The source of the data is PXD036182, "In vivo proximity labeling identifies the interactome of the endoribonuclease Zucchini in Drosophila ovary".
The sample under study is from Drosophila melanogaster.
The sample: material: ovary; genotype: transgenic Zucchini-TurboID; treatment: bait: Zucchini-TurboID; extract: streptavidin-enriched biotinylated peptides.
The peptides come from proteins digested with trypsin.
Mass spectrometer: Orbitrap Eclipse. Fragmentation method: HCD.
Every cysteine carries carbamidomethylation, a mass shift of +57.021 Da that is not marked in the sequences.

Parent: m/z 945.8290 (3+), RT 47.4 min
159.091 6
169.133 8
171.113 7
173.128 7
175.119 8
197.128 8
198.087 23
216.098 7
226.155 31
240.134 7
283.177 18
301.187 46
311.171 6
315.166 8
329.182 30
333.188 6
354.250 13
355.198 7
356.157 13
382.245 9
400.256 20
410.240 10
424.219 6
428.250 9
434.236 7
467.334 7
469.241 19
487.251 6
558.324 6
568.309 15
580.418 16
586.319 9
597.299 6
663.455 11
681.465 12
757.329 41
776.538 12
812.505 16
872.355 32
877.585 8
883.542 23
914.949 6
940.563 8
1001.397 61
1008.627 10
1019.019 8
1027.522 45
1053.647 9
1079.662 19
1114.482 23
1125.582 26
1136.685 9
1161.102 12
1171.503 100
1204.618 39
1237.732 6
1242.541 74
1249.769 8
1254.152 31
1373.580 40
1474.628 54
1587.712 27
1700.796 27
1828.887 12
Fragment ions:
mz,ion
175.119,y1
333.188,y3
434.236,y4
597.299,y5
757.329,y6
872.355,y7
1001.397,y8
1114.482,y9
1171.503,y10
1242.541,y11
1373.580,y12
1474.628,y13
1587.712,y14
1700.796,y15
1828.887,y16
914.949,y16^2
1027.522,y18^2
1125.582,y20^2
1161.102,y21^2
1204.618,y22^2
1254.152,y23^2
216.098,b3
329.182,b4
428.250,b5
586.319,b7
1019.019,y18-NH3^2
198.087,b3-H2O
311.171,b4-H2O
410.240,b5-H2O
568.309,b7-H2O
301.187,a4
400.256,a5
558.324,a7
169.133,internal PV-CO
171.113,internal GI
197.128,internal PV
226.155,internal PK
354.250,internal PKK
355.198,internal VSAP
467.334,internal PKKL
580.418,internal PKKLL
663.455,internal PVPKKL
681.465,internal PKKLLT
Possible sequences:
1. GTGIVSAPVPKKLLTMAGIEDCYTSAR, very high, 99%
Modifications: only the fixed ones | Taxon: Drosophila melanogaster | Measured neutral mass: 2834.465 Da